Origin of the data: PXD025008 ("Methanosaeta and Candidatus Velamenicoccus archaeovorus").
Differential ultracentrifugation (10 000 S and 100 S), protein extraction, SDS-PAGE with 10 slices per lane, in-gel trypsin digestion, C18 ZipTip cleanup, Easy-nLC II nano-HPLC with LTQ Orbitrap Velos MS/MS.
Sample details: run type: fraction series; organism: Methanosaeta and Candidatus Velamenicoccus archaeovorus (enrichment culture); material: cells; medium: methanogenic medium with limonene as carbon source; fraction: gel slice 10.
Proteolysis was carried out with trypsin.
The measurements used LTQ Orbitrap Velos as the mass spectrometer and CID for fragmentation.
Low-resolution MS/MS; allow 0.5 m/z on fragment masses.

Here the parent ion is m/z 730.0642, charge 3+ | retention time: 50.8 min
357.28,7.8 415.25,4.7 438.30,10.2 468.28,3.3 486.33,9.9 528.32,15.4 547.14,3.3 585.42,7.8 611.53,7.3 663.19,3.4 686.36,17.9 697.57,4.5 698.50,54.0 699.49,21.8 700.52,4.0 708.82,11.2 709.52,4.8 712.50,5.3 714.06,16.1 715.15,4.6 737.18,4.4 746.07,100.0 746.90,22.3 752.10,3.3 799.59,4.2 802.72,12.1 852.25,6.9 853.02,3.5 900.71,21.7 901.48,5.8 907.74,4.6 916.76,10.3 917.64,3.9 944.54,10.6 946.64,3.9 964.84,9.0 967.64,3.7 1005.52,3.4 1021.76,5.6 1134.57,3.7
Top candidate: FLKPVIPGDQM(+15.99)M(+15.99)ITVEPIK, 99%
PTMs: oxidation on M11 and oxidation on M12
Molecular formula: C100H166N22O28S2
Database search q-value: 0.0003
Precursor neutral mass: 2187.171 Da
Order not fixed by the main ion series: F1-K3, P4-I6, G8-D9, Q10-M11, T14-E16, P17-K19
Ions assigned:
357.28  y(3) +PIK
686.36  y(6) +TVE
799.59  y(7) +I
946.64  y(8) +M(+15.99)
611.53  y(10)^2 +QM(+15.99)
697.57  y(12)^2 +GD
746.07  y(13)^2 +P
900.71  y(16)^2 +PVI
698.50  b(6)
967.64  b(9) +PGD
752.10  b(13)^2
916.76  b(16)^2 +TVE
486.33  y(4) or b(4)
802.72  y(14)^2 or b(14)^2
964.84  y(17)^2 or b(17)^2
699.49  b(6)+i